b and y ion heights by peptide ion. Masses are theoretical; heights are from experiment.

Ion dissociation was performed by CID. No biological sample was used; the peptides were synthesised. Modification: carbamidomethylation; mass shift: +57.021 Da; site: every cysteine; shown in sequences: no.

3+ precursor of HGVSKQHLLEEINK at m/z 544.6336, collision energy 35
187.624 2 y3^2
195.088 17 b2
255.145 4 b5^2
261.156 23 y2
294.156 13 b3
319.174 4 b6^2
373.208 6 y6^2
374.240 21 y3
381.188 6 b4
387.704 28 b7^2
429.750 4 y7^2
444.246 60 b8^2
498.280 34 y8^2
500.788 42 b9^2
503.282 23 y4
509.283 40 b5
562.309 21 y9^2
565.309 25 b10^2
626.356 6 y10^2
629.831 62 b11^2
632.325 26 y5
637.342 17 b6
669.872 36 y11^2
686.373 58 b12^2
719.407 32 y12^2
743.394 62 b13^2
745.409 68 y6
747.917 100 y13^2
774.401 8 b7
858.493 32 y7
887.485 6 b8
995.552 9 y8

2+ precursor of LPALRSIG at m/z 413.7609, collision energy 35
211.144 6 b2
282.181 2 b3
308.692 2 y6^2
319.703 3 b6^2
357.219 100 y7^2
376.245 14 b7^2
395.265 4 b4
432.257 3 y4
545.341 5 y5
616.378 26 y6
638.398 2 b6
713.430 10 y7

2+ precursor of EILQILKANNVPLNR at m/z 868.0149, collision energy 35
289.162 2 y2
356.218 7 b3
402.246 2 y3
449.249 1 y8^2
484.277 12 b4
499.299 99 y4
513.296 3 y9^2
569.335 6 b10^2
597.361 17 b5
598.367 20 y5
626.380 5 y11^2
690.410 5 y12^2
710.445 9 b6
712.410 13 y6
746.952 11 y13^2
803.494 7 y14^2
826.453 35 y7
838.540 2 b7
897.490 100 y8
909.577 15 b8
1023.620 4 b9
1025.585 66 y9
1137.663 5 b10
1138.669 66 y10
1236.731 25 b11
1251.753 20 y11
1379.812 5 y12
1560.911 3 b14

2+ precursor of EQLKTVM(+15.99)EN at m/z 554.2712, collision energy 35
258.108 20 b2
262.103 23 y2
369.179 7 y6^2
371.193 23 b3
409.139 53 y3
425.721 17 y7^2
488.244 23 b8^2
489.750 27 y8^2
499.287 27 b4
508.207 50 y4
609.255 100 y5
699.404 10 b6
737.350 67 y6
846.439 17 b7
850.434 23 y7
975.482 7 b8

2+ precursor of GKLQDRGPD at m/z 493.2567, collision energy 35
186.124 23 b2
231.098 6 y2
271.650 2 b5^2
288.119 4 y3
299.208 15 b3
400.698 16 y7^2
426.738 8 b8^2
427.266 9 b4
444.220 34 y4
464.746 12 y8^2
542.293 22 b5
559.247 30 y5
687.306 46 y6
698.394 9 b6
755.416 8 b7
800.390 100 y7

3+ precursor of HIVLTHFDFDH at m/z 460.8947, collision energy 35
156.077 12 y1
251.150 25 b2
271.104 2 y2
350.219 6 b3
351.208 35 b6^2
409.167 31 y6^2
418.172 12 y3
482.256 18 b8^2
516.233 14 y8^2
533.199 24 y4
555.790 4 b9^2
564.350 22 b5
565.767 100 y9^2
613.304 71 b10^2
622.309 29 y10^2
680.267 43 y5
701.409 6 b6
817.326 6 y6
918.374 6 y7

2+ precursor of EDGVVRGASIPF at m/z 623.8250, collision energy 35
263.139 60 y2
376.223 3 y3
401.167 1 b4
492.759 2 b10^2
501.790 1 y10^2
541.285 5 b11^2
591.314 2 y6
656.336 1 b6
747.415 2 y7
784.395 4 b8
846.483 5 y8
871.427 4 b9
984.511 100 b10
1002.573 2 y10

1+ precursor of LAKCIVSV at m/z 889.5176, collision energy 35
313.223 1 b3
473.254 13 b4
577.301 5 y5
586.338 32 b5
685.407 100 b6
705.396 18 y6
772.439 47 b7

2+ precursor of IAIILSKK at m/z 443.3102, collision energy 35
185.128 31 b2
294.708 2 y5^2
298.213 34 b3
351.250 100 y6^2
362.240 1 y3
370.257 4 b7^2
386.768 57 y7^2
411.297 18 b4
475.324 33 y4
588.408 68 y5
701.492 81 y6
739.508 2 b7
772.529 10 y7

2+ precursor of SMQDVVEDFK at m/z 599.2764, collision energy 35
219.080 26 b2
294.181 45 y2
347.138 14 b3
368.697 3 y6^2
409.208 66 y3
426.211 8 y7^2
462.165 28 b4
490.240 11 y8^2
538.251 69 y4
555.760 9 y9^2
561.234 46 b5
637.319 83 y5
660.302 32 b6
736.388 22 y6
789.345 19 b7
851.415 45 y7
904.372 25 b8
979.473 100 y8
1051.440 18 b9

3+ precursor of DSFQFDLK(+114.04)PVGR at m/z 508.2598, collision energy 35
175.119 4 y1
203.066 5 b2
214.634 17 y4^2
232.140 2 y2
331.209 4 y3
335.703 28 y5^2
350.135 1 b3
392.245 11 y6^2
428.262 100 y4
449.759 8 y7^2
478.193 5 b4
523.293 13 y8^2
548.259 82 b8^2
587.322 8 y9^2
596.785 1 b9^2
625.262 5 b5
660.857 40 y10^2
674.830 1 b11^2
704.373 2 y11^2
740.289 3 b6
853.373 7 b7
1095.510 4 b8

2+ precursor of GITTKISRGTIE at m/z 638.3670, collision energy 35
261.145 5 y2
272.160 4 b3
373.208 3 b4
419.214 2 y4
429.264 6 b8^2
452.267 10 y8^2
457.775 3 b9^2
501.303 5 b5
502.790 15 y9^2
508.298 9 b10^2
553.314 54 y10^2
564.840 55 b11^2
575.315 10 y5
609.856 2 y11^2
614.387 20 b6
662.347 49 y6
701.419 5 b7
775.431 100 y7
857.520 14 b8
903.526 28 y8
914.542 4 b9
1004.573 14 y9
1015.589 7 b10
1105.621 7 y10
1128.674 5 b11